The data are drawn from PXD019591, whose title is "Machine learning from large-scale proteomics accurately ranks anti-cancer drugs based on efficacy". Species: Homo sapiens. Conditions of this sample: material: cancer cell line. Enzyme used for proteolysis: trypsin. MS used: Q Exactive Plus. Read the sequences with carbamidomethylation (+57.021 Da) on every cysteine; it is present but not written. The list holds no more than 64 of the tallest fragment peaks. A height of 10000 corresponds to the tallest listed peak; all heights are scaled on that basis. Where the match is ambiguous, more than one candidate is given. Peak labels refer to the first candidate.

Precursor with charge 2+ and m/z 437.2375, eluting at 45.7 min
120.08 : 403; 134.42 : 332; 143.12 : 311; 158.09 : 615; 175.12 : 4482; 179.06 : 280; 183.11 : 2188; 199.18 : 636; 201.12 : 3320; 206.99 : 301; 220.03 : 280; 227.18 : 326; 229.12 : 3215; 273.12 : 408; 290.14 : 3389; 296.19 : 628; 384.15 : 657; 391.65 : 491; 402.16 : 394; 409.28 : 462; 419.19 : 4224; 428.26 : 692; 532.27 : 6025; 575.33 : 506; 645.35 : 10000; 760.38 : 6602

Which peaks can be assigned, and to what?
* 175.12 = y1
* 290.14 = y2
* 419.19 = y3
* 532.27 = y4
* 645.35 = y5
* 760.38 = y6
* 229.12 = b2
* 158.09 = y1-NH3
* 273.12 = y2-NH3
* 402.16 = y3-NH3
* 201.12 = a2
* 199.18 = internal-LL-CO
* 227.18 = internal-LL

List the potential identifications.
LDLLEDR
Estimated confidence: 99%
Alternatives: none in contention